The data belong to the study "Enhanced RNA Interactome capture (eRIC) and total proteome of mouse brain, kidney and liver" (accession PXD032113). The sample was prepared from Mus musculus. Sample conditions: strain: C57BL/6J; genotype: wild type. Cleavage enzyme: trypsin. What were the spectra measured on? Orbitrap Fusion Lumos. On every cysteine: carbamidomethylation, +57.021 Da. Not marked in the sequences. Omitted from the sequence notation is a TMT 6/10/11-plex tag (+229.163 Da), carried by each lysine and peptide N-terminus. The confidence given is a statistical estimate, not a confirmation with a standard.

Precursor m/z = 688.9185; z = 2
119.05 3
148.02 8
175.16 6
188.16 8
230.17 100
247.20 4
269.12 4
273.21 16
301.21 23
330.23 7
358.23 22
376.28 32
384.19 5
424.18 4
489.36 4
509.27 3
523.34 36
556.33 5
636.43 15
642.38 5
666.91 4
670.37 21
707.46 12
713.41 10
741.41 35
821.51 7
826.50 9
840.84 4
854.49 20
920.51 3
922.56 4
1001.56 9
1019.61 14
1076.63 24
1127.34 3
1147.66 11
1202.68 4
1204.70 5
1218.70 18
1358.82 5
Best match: AGPTNAIFK
Est. probability: 0.99
Modifications: only the fixed ones
Calculated mass: 1375.8229 Da
Error: -0.4 ppm
Backbone bonds with an ion: 8 of 8
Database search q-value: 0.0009
Precursor neutral mass: 1375.822 Da
Specificity: one end was not made by the enzyme
Order not shown by the fragments: none
Explained peaks:
- 230.17: tag ion
- 523.34: y2
- 741.41: b6
- 376.28: y1
- 1076.63: y8
- 301.21: b1
- 358.23: b2
- 670.37: b5
- 854.49: b7
- 273.21: a1
- 636.43: y3
- 1019.61: y7
- 707.46: y4
- 713.41: a6
- 1001.56: b8
- 826.50: a7
- 821.51: y5
- 330.23: a2
- 556.33: b4
- 642.38: a5
- 384.19: PTNA internal
- 922.56: y6